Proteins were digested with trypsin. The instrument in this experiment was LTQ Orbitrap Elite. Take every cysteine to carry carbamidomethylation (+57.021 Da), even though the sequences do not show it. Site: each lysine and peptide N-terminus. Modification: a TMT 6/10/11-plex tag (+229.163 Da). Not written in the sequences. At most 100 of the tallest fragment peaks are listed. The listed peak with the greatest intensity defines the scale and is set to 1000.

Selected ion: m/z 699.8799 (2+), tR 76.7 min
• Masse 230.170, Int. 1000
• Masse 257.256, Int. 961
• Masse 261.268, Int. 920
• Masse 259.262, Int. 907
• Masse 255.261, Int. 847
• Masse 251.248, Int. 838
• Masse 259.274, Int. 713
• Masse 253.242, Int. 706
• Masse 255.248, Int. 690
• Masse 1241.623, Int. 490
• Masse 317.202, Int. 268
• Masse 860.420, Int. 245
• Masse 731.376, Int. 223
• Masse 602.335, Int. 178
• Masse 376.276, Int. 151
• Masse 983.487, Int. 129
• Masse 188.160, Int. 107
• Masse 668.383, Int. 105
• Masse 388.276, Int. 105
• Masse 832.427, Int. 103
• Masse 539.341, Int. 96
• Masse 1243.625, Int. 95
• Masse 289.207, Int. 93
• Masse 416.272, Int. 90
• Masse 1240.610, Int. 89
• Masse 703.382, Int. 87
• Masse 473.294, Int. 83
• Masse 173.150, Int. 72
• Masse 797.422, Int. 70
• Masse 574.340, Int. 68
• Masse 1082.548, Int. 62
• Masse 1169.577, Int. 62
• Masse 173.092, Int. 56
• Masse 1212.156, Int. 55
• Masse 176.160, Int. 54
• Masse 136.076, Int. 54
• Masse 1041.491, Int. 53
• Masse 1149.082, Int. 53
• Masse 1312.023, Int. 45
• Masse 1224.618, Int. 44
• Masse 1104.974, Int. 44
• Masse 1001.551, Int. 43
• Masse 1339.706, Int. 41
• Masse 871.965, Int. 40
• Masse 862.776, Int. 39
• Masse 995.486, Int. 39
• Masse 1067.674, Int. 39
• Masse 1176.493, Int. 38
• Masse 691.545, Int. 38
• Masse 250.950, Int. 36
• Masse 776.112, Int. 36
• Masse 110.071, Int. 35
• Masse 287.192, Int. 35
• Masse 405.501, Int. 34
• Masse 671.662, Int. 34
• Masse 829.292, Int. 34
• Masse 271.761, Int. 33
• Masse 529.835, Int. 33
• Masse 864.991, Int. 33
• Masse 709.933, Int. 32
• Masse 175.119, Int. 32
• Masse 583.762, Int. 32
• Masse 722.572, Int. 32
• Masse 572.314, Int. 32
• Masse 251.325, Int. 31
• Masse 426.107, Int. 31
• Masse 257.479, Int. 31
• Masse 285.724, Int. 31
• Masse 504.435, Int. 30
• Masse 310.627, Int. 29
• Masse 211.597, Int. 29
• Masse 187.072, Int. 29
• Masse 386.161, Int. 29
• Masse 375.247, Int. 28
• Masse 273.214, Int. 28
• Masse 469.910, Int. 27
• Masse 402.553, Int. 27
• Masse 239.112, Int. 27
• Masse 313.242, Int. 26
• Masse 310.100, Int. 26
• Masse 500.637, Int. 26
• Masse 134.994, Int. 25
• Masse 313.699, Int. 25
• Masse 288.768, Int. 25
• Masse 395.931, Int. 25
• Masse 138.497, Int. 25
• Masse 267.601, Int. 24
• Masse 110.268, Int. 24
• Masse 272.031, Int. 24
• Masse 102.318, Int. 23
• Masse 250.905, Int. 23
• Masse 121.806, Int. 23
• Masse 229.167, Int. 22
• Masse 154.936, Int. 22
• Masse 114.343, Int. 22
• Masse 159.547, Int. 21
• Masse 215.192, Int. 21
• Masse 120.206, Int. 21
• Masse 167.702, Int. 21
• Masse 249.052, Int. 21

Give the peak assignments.
y1 +K at 376.276, y2 +Y at 539.341, y3 +E at 668.383, y4 +E at 797.422, y6 +GE at 983.487, y7 +V at 1082.548, b1 +S at 317.202, b2 +V at 416.272, b3 +G at 473.294, b4 +E at 602.335, b5 +E at 731.376, b6 +E at 860.420, a1 at 289.207, a2 at 388.276, a4 at 574.340, a5 at 703.382, a6 at 832.427, immonium Y at 136.076, whole tag at 230.170

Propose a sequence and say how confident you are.
* SVGEEEYK, 99%

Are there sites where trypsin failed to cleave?
Missed cleavages: none.

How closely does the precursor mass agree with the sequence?
Against the calculated m/z of 699.8795, the error is +0.6 ppm.